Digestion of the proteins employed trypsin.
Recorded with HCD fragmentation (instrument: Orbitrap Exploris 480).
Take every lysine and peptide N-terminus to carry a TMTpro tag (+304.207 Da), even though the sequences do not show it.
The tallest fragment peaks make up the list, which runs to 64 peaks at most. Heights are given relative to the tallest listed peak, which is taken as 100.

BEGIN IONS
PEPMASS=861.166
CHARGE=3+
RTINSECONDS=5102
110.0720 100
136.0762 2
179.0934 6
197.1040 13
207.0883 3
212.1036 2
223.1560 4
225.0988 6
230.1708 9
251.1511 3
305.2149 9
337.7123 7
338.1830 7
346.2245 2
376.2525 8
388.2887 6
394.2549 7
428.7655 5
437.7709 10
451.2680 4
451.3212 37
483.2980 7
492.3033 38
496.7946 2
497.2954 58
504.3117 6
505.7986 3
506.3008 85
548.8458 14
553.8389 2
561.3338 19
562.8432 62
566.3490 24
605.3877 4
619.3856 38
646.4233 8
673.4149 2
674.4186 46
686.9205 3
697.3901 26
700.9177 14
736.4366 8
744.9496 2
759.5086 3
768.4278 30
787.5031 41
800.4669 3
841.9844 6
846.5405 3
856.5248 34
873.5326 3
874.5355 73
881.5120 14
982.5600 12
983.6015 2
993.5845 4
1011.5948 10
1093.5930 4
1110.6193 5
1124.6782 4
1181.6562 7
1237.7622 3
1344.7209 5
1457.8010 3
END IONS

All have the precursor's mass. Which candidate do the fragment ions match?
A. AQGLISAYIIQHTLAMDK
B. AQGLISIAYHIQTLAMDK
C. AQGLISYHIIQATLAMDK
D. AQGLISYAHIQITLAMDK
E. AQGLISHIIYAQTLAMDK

Best fit: E

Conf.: 99%
Fragment assignments: 110.07 = imm(H), 136.08 = imm(Y), 197.10 = internal SH-CO, 207.09 = internal SH-H2O, 223.16 = internal HI-CO, 225.10 = internal SH, 251.15 = internal HI, 305.21 = cleaved tag, 338.18 = internal ISH, 376.25 = b1, 451.27 = internal LISH, 451.32 = y1, 497.30 = b7-H2O^2+, 504.31 = b2, 506.30 = b7^2+, 553.84 = b8-H2O^2+, 561.33 = b3, 562.84 = b8^2+, 566.35 = y2, 619.39 = b9^2+, 646.42 = a4, 674.42 = b4, 697.39 = y3, 700.92 = b10^2+, 736.44 = b11^2+, 759.51 = a5, 768.43 = y4, 787.50 = b5, 800.47 = b12^2+, 841.98 = b13-H2O^2+, 846.54 = a6, 856.52 = b6-H2O, 874.54 = b6, 881.51 = y5, 982.56 = y6, 983.60 = a7, 993.58 = b7-H2O, 1011.59 = b7, 1093.59 = y7-NH3, 1110.62 = y7, 1124.68 = b8, 1181.66 = y8, 1237.76 = b9, 1344.72 = y9, 1457.80 = y10